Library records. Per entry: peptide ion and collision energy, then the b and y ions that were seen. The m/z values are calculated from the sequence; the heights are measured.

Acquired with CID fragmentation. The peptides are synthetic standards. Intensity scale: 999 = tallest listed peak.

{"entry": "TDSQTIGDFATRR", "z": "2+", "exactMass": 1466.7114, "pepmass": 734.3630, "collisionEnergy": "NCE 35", "MZ": [411.71, 518.78, 626.33, 646.30, 650.37, 703.33, 818.35, 1293.61], "intensity": [10, 10, 999, 10, 200, 20, 30, 20], "ion": ["y7^2", "y9^2", "y11^2", "b6", "y5", "b7", "b8", "b12"]}

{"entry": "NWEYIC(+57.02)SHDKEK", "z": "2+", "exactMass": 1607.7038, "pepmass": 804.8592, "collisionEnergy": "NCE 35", "MZ": [276.16, 301.13, 404.25, 430.17, 519.28, 545.72, 590.28, 593.24, 654.80, 656.34, 667.29, 706.32, 731.81, 743.37, 747.84, 866.35, 903.40, 1016.48, 1090.44, 1179.55, 1205.47, 1308.59, 1333.56], "intensity": [77, 461, 307, 538, 230, 154, 154, 384, 384, 615, 77, 230, 307, 922, 615, 77, 768, 768, 77, 999, 692, 538, 230], "ion": ["y2", "b2", "y3", "b3", "y4", "b8^2", "y9^2", "b4", "y10^2", "y5", "b10^2", "b5", "b11^2", "y6", "y11^2", "b6", "y7", "y8", "b8", "y9", "b9", "y10", "b10"]}

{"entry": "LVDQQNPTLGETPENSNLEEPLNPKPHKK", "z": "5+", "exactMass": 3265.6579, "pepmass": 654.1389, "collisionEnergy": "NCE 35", "MZ": [213.16, 328.19, 353.55, 424.76, 439.58, 456.25, 477.28, 509.32, 515.29, 529.83, 544.30, 582.32, 584.30, 594.35, 625.33, 637.41, 658.87, 691.36, 698.35, 715.41, 734.47, 753.39, 772.43, 791.08, 795.40, 815.95, 824.76, 848.51, 857.11, 872.97, 895.13, 896.45, 937.81, 986.02, 1009.53, 1036.54, 1066.55, 1195.60, 1296.64], "intensity": [30, 20, 20, 10, 230, 20, 70, 40, 50, 240, 80, 80, 60, 380, 30, 60, 70, 210, 190, 390, 140, 999, 210, 759, 10, 70, 40, 30, 50, 70, 20, 80, 20, 60, 60, 10, 20, 20, 20], "ion": ["b2", "b3", "y9^3", "y7^2", "y11^3", "b4", "y12^3", "y4", "y13^3", "y9^2", "y14^3", "y15^3", "b5", "y10^2", "y16^3", "y5", "y11^2", "y18^3", "b6", "y12^2", "y6", "y20^3", "y13^2", "y21^3", "b7", "y14^2", "y22^3", "y7", "y23^3", "y15^2", "y24^3", "b8", "y25^3", "y17^2", "b9", "y18^2", "b10", "b11", "b12"]}

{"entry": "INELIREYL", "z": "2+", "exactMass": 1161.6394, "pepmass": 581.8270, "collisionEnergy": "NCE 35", "MZ": [228.13, 295.17, 357.18, 424.21, 434.75, 468.26, 470.26, 516.28, 525.28, 693.39, 739.45, 806.48, 868.49, 935.52, 1031.55, 1049.56], "intensity": [193, 145, 242, 48, 81, 113, 322, 999, 97, 516, 177, 306, 290, 322, 242, 48], "ion": ["b2", "y2", "b3", "y3", "b7^2", "y7^2", "b4", "b8^2", "y8^2", "y5", "b6", "y6", "b7", "y7", "b8", "y8"]}

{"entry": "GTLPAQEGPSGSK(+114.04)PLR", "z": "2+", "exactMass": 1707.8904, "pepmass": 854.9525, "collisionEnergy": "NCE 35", "MZ": [385.26, 568.31, 627.39, 635.33, 670.85, 697.35, 711.35, 714.43, 719.38, 754.37, 771.45, 775.92, 955.53, 1012.55, 1141.60, 1269.65, 1324.65, 1340.69, 1437.74, 1534.79], "intensity": [80, 20, 40, 20, 10, 30, 50, 20, 999, 20, 40, 130, 110, 260, 110, 40, 50, 10, 50, 20], "ion": ["y3", "b6", "y4", "y11^2", "y12^2", "b7", "b14^2", "y5", "y13^2", "b8", "y6", "y14^2", "y8", "y9", "y10", "y11", "b13", "y12", "y13", "b15"]}

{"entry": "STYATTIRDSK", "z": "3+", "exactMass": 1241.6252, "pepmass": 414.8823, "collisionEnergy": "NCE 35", "MZ": [189.09, 234.14, 352.15, 446.25, 505.27, 527.78, 578.30], "intensity": [90, 170, 30, 130, 60, 999, 20], "ion": ["b2", "y2", "b3", "y8^2", "y4", "y9^2", "y10^2"]}

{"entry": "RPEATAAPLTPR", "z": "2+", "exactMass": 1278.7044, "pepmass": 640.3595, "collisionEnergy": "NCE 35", "MZ": [254.16, 272.17, 313.67, 349.19, 373.22, 383.20, 397.71, 449.26, 454.24, 486.30, 504.78, 553.30, 555.29, 562.31, 583.36, 626.33, 654.39, 697.36, 725.43, 794.42, 826.48, 897.52, 907.50, 1008.55, 1026.56, 1105.60, 1123.61], "intensity": [310, 220, 30, 50, 40, 270, 60, 10, 70, 20, 70, 60, 40, 70, 320, 110, 160, 639, 190, 20, 230, 789, 340, 819, 589, 130, 999], "ion": ["b2", "y2", "b6^2", "b7^2", "y3", "b3", "b8^2", "y9^2", "b4", "y4", "b10^2", "b11^2", "b5", "y11^2", "y5", "b6", "y6", "b7", "y7", "b8", "y8", "y9", "b9", "b10", "y10", "b11", "y11"]}

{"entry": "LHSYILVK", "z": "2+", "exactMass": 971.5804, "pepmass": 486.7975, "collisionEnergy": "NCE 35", "MZ": [147.11, 246.18, 251.15, 338.18, 359.27, 430.26, 472.35, 614.33, 635.41, 722.44, 727.41, 826.48, 859.50], "intensity": [40, 30, 559, 40, 30, 739, 40, 30, 100, 999, 60, 110, 40], "ion": ["y1", "y2", "b2", "b3", "y3", "y7^2", "y4", "b5", "y5", "y6", "b6", "b7", "y7"]}

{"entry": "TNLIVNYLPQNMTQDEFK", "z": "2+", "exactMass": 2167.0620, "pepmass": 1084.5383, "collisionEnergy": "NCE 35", "MZ": [329.18, 442.27, 538.25, 541.33, 666.31, 767.36, 818.44, 898.40, 920.45, 931.52, 976.99, 1012.44, 1156.64, 1237.55, 1350.64, 1401.72, 1502.77, 1513.70, 1627.74, 1630.83, 1726.81, 1874.90], "intensity": [10, 20, 30, 20, 10, 60, 80, 50, 20, 210, 20, 40, 20, 999, 240, 20, 20, 70, 140, 20, 50, 10], "ion": ["b3", "b4", "y4", "b5", "y5", "y6", "b7", "y7", "y15^2", "b8", "y16^2", "y8", "b10", "y10", "y11", "b12", "b13", "y12", "y13", "b14", "y14", "b16"]}

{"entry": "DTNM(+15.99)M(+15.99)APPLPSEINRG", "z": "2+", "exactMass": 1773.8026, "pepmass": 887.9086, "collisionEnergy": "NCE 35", "MZ": [346.18, 459.27, 478.16, 588.31, 625.20, 675.34, 696.23, 722.85, 772.39, 779.87, 793.29, 830.40, 850.39, 982.53, 1003.42, 1079.58, 1150.62, 1187.51, 1297.66, 1316.55, 1429.63, 1543.68], "intensity": [30, 40, 10, 30, 20, 20, 260, 30, 999, 90, 20, 40, 160, 40, 589, 829, 60, 20, 20, 20, 40, 10], "ion": ["y3", "y4", "b4", "y5", "b5", "y6", "b6", "y13^2", "y7", "y14^2", "b7", "y15^2", "b15^2", "y9", "b9", "y10", "y11", "b11", "y12", "b12", "b13", "b14"]}

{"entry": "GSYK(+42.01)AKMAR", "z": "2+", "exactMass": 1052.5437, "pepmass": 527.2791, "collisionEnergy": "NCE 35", "MZ": [175.12, 246.16, 275.14, 308.12, 373.72, 377.20, 404.70, 440.22, 455.25, 478.23, 498.77, 505.29, 549.27, 576.33, 677.36, 746.43, 808.40, 879.44, 909.50], "intensity": [110, 140, 30, 40, 340, 539, 30, 20, 959, 120, 140, 539, 120, 999, 30, 340, 110, 130, 70], "ion": ["y1", "y2", "b5^2", "b3", "y6^2", "y3", "b7^2", "b8^2", "y7^2", "b4", "y8^2", "y4", "b5", "y5", "b6", "y6", "b7", "b8", "y7"]}